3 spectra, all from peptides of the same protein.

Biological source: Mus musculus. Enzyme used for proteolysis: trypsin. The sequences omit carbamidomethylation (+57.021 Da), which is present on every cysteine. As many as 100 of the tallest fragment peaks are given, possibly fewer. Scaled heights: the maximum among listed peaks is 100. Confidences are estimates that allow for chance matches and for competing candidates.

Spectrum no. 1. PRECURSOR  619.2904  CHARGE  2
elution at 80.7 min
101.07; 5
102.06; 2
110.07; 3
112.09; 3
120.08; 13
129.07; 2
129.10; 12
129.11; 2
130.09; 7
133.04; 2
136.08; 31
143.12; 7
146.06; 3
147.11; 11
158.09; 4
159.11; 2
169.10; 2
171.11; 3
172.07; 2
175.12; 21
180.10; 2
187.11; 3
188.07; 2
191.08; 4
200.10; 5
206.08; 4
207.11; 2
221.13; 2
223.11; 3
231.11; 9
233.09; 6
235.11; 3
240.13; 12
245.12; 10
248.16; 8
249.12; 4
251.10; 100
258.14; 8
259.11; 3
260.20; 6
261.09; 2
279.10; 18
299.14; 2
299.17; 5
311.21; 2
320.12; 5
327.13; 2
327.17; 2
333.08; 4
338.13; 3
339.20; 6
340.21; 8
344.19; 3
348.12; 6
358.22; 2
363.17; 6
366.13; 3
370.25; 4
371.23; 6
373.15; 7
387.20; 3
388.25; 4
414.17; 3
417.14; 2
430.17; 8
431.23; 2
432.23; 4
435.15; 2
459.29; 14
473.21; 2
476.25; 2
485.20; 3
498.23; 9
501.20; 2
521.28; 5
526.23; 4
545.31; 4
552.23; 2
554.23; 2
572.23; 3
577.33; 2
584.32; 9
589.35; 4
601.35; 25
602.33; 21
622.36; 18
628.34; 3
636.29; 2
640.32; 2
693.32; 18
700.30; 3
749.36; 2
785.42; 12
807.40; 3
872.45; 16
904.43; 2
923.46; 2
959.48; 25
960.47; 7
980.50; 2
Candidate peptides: {"DYSSYYAQIK": "99%"}
What each peak is: 147.11 -> y1 +K; 260.20 -> y2 +I; 388.25 -> y3 +Q; 459.29 -> y4 +A; 622.36 -> y5 +Y; 785.42 -> y6 +Y; 872.45 -> y7 +S; 959.48 -> y8 +S; 279.10 -> b2 +DY; 366.13 -> b3 +S; 129.10 -> y1-H2O; 130.09 -> y1-NH3; 370.25 -> y3-H2O; 371.23 -> y3-NH3; 261.09 -> b2-H2O; 348.12 -> b3-H2O; 435.15 -> b4-H2O; 251.10 -> a2; 338.13 -> a3; 200.10 -> int AQ; 207.11 -> int YA-CO; 235.11 -> int YA; 299.14 -> int YY-CO; 327.13 -> int YY; 363.17 -> int YAQ; 414.17 -> int SYY; 476.25 -> int YAQI; 485.20 -> int SYYA; 501.20 -> int YSSY; 526.23 -> int YYAQ; 101.07 -> immonium Q; 136.08 -> immonium Y

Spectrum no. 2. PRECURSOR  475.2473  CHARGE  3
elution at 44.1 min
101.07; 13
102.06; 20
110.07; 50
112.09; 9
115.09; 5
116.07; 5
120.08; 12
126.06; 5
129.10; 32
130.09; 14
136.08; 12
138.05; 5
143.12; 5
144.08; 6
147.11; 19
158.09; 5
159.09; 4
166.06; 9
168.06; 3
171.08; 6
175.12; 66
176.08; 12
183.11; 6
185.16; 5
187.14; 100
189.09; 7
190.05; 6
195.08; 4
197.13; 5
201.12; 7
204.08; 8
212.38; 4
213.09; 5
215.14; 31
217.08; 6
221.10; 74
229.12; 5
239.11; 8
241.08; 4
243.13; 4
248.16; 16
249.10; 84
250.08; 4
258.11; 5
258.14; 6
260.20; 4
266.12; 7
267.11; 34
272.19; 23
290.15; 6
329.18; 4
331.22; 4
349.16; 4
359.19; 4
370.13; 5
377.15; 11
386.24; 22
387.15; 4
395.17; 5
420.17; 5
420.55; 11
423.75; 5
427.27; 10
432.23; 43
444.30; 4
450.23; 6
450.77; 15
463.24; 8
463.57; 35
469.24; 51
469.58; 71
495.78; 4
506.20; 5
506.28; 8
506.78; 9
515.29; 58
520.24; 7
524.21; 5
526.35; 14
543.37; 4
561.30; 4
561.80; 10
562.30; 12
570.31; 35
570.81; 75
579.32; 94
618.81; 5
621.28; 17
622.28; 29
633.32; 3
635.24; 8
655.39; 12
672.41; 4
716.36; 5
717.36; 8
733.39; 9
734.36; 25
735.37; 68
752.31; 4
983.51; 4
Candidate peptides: {"EHQEEVEVLRR": "99%"}
What each peak is: 175.12 -> y1 +R; 331.22 -> y2 +R; 444.30 -> y3 +L; 543.37 -> y4 +V; 272.19 -> y4²⁺; 672.41 -> y5 +E; 386.24 -> y6²⁺ +V; 450.77 -> y7²⁺ +E; 515.29 -> y8²⁺ +E; 579.32 -> y9²⁺ +Q; 432.23 -> y10³⁺ +H; 267.11 -> b2 +EH; 395.17 -> b3 +Q; 524.21 -> b4 +E; 752.31 -> b6 +EV; 158.09 -> y1-NH3; 427.27 -> y3-NH3; 526.35 -> y4-NH3; 655.39 -> y5-NH3; 506.28 -> y8-H2O²⁺; 570.31 -> y9-H2O²⁺; 570.81 -> y9-NH3²⁺; 249.10 -> b2-H2O; 377.15 -> b3-H2O; 506.20 -> b4-H2O; 635.24 -> b5-H2O; 102.06 -> a1; 239.11 -> a2; 469.24 -> precursor-H2O³⁺; 469.58 -> precursor-NH3³⁺; 201.12 -> int EV-CO; 229.12 -> int EV; 258.11 -> int QE; 266.12 -> int HQ; 387.15 -> int QEE; 101.07 -> immonium Q; 110.07 -> immonium H; 112.09 -> immonium R-NH3; 506.78 -> y8-H2O²⁺ isotope

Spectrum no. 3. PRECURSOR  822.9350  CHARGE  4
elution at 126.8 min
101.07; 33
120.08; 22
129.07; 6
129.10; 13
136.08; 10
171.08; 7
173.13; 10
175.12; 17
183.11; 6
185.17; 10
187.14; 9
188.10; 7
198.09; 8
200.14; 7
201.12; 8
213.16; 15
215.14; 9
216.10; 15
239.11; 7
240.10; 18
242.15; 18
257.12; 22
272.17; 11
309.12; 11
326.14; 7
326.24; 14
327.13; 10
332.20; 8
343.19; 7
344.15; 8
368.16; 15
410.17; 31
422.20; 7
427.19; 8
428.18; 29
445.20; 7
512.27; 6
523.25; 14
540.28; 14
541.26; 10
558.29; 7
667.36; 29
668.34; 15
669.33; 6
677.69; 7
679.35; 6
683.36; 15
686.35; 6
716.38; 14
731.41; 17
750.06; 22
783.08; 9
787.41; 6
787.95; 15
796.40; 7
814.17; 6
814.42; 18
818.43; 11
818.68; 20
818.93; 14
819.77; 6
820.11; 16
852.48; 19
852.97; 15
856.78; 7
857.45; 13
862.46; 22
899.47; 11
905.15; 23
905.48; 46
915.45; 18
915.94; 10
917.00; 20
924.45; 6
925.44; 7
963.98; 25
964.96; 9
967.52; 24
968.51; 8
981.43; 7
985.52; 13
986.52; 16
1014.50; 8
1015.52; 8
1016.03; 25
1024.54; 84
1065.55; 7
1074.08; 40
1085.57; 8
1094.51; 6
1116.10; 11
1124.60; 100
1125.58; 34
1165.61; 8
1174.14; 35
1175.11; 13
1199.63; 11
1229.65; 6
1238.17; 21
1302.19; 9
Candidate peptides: {"QSQTLQQQVTVNTEELKGFEVQVTELRR": "99%"}
What each peak is: 175.12 -> y1 +R; 667.36 -> y11²⁺; 731.41 -> y12²⁺ +K; 787.95 -> y13²⁺ +L; 852.48 -> y14²⁺ +E; 917.00 -> y15²⁺ +E; 967.52 -> y16²⁺ +T; 1024.54 -> y17²⁺ +N; 683.36 -> y17³⁺; 1074.08 -> y18²⁺ +V; 716.38 -> y18³⁺; 1124.60 -> y19²⁺ +T; 750.06 -> y19³⁺; 1174.14 -> y20²⁺ +V; 783.08 -> y20³⁺; 1238.17 -> y21²⁺ +Q; 1302.19 -> y22²⁺ +Q; 216.10 -> b2 +QS; 344.15 -> b3 +Q; 445.20 -> b4 +T; 558.29 -> b5 +L; 686.35 -> b6 +Q; 1015.52 -> y17-H2O²⁺; 1016.03 -> y17-NH3²⁺; 1065.55 -> y18-NH3²⁺; 1116.10 -> y19-NH3²⁺; 1165.61 -> y20-NH3²⁺; 1229.65 -> y21-NH3²⁺; 198.09 -> b2-H2O; 326.14 -> b3-H2O; 327.13 -> b3-NH3; 427.19 -> b4-H2O; 428.18 -> b4-NH3; 540.28 -> b5-H2O; 541.26 -> b5-NH3; 668.34 -> b6-H2O; 669.33 -> b6-NH3; 796.40 -> b7-H2O; 924.45 -> b8-H2O; 925.44 -> b8-NH3; 101.07 -> a1; 188.10 -> a2; 818.43 -> precursor-H2O⁴⁺; 818.68 -> precursor-NH3⁴⁺; 173.13 -> int VT-CO; 183.11 -> int VT-H2O; 187.14 -> int TL-CO; 201.12 -> int VT; 215.14 -> int TL; 242.15 -> int LQ; 257.12 -> int QQ; 120.08 -> immonium F; 818.93 -> precursor-NH3⁴⁺ isotope

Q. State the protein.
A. Keratin, type I cytoskeletal 20 (Krt20, Q9D312).

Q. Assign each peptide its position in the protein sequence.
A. DYSSYYAQIK (123-132), EHQEEVEVLRR (214-224), QSQTLQQQVTVNTEELKGFEVQVTELRR (271-298).

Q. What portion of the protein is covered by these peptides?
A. Together they cover 49 out of 431 residues (11%).